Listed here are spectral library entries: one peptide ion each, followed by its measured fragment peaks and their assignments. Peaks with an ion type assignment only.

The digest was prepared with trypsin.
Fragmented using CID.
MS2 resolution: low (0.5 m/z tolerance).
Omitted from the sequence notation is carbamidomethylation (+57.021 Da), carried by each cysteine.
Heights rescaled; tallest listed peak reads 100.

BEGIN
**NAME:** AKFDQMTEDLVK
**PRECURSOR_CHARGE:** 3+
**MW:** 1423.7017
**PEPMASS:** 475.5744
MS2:
147.2 9 "y1"
200.2 11 "b2"
295.8 12 "b5²⁺"
347.3 39 "b3"
590.3 28 "b5 or b10²⁺"
603.3 72 "y5"
604.5 100 "y10-H2O²⁺"
613.6 19 "y10²⁺"
704.4 79 "y6"
705.4 21 "y6 M+1"
721.4 15 "b6"
835.4 18 "y7"
END
ID confidence: very high